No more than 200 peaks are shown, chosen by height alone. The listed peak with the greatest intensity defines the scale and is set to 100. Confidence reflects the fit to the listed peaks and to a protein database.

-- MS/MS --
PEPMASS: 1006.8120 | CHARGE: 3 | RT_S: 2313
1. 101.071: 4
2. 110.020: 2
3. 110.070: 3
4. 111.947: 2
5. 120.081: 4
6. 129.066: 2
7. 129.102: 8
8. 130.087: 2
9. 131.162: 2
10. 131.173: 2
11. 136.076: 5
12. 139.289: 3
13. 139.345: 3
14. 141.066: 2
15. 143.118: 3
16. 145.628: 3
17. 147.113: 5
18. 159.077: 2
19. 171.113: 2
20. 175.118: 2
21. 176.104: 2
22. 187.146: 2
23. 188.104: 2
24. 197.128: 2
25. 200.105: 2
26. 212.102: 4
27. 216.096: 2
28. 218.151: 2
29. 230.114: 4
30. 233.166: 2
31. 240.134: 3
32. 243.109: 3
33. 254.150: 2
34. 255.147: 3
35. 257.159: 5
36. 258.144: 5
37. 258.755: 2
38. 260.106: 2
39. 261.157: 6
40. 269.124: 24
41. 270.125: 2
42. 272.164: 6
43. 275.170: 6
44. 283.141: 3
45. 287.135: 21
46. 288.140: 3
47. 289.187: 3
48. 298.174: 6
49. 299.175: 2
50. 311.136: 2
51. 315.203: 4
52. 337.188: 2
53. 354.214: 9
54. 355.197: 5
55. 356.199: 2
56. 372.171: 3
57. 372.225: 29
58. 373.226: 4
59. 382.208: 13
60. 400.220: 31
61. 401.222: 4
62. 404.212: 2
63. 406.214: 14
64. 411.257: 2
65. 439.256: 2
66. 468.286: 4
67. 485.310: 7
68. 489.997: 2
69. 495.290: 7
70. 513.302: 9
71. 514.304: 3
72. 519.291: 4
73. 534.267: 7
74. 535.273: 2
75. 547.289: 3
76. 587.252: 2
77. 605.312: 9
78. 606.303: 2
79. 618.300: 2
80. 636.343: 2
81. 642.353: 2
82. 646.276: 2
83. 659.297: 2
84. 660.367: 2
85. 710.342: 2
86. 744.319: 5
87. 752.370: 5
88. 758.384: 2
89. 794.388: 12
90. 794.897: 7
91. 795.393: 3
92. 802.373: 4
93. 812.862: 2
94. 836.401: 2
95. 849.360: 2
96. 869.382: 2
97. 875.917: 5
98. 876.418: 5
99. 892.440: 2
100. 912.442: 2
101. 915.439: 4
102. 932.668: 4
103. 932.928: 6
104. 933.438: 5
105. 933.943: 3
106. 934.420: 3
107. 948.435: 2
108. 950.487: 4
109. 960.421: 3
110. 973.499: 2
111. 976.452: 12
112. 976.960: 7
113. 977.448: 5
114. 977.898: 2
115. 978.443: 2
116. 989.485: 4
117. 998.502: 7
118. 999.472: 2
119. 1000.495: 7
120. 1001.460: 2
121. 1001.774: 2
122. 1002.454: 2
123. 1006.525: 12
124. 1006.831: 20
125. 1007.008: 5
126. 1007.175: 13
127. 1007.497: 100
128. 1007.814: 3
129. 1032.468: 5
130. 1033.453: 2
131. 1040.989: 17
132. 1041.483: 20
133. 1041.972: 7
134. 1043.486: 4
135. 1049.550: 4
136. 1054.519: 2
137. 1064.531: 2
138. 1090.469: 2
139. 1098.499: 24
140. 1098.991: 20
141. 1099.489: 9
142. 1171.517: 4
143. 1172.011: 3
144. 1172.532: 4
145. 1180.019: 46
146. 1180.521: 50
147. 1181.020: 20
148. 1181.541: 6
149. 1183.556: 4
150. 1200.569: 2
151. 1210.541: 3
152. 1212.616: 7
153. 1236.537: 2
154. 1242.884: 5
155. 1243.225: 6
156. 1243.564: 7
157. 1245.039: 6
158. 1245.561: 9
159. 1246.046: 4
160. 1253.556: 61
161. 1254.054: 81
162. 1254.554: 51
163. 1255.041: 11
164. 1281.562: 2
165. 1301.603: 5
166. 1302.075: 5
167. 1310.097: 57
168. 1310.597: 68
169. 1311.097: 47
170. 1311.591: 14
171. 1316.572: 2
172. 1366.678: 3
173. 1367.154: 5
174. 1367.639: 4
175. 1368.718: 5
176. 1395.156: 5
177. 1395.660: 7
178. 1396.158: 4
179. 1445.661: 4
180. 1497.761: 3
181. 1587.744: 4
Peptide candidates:
1) GATGIIFYDESNYPRYQQYFAQMQK [0.99]
Mods: none | Mass error: +4.1 ppm | Matched intensity: 67% | Backbone bonds with an ion: 20 of 24 | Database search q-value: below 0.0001 | Source protein: Peptidase M28 (Celly_3141, F0RE03) | Precursor neutral mass: 3017.414 Da
Peak identities: 101.071 a2, 120.081 imm(F), 129.066 b2, 129.102 y1-H2O, 130.087 y1-NH3, 136.076 imm(Y), 141.066 int. TG-H2O, 143.118 int. GI-CO, 147.113 y1, 159.077 int. TG, 171.113 int. GI, 200.105 int. AQ, 212.102 b3-H2O, 230.114 b3, 233.166 int. IF-CO, 257.159 y2-H2O, 258.144 y2-NH3, 260.106 int. QM, 261.157 int. IF, 269.124 b4-H2O, 270.125 b4-H2O isotope, 275.170 y2, 283.141 int. FY-CO, 287.135 b4, 288.140 b4 isotope, 311.136 int. FY, 372.225 a5, 373.226 a5 isotope, 382.208 b5-H2O, 400.220 b5, 401.222 b5 isotope, 406.214 y3, 485.310 a6, 495.290 b6-H2O, 513.302 b6, 514.304 b6 isotope, 534.267 y4, 535.273 y4 isotope, 605.312 y5, 642.353 b7-H2O, 659.297 y10-NH3²⁺, 660.367 b7, 752.370 y6, 794.388 y12²⁺, 836.401 int. PRYQQY, 875.917 y13²⁺, 876.418 y13²⁺ isotope, 915.439 y7, 932.928 y14²⁺, 933.438 y14²⁺ isotope, 933.943 y14²⁺ 2nd isotope, 976.452 y15²⁺, 976.960 y15²⁺ isotope, 1032.468 y16-NH3²⁺, 1040.989 y16²⁺, 1041.483 y16²⁺ isotope, 1043.486 y8, 1098.499 y17²⁺, 1098.991 y17²⁺ isotope, 1099.489 y17²⁺ 2nd isotope, 1171.517 y18-NH3²⁺, 1172.011 y18-NH3²⁺ isotope, 1180.019 y18²⁺, 1180.521 y18²⁺ isotope, 1181.020 y18²⁺ 2nd isotope, 1245.039 y19-NH3²⁺, 1253.556 y19²⁺, 1254.054 y19²⁺ isotope, 1254.554 y19²⁺ 2nd isotope, 1301.603 y20-NH3²⁺, 1310.097 y20²⁺, 1310.597 y20²⁺ isotope, 1311.097 y20²⁺ 2nd isotope, 1311.591 y20²⁺ 3rd isotope, 1395.156 y22²⁺, 1395.660 y22²⁺ isotope, 1396.158 y22²⁺ 2nd isotope, 1445.661 y23²⁺, 1587.744 y12

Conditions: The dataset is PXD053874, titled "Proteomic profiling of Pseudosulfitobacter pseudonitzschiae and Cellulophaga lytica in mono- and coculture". Species in the dataset: Cellulophaga lytica and Pseudosulfitobacter pseudonitzschiae. Sample conditions: material: cells from agar colonies; medium: RMAR agar (1.2% agar). Enzyme: trypsin. Measured on Orbitrap Exploris 480 (HCD).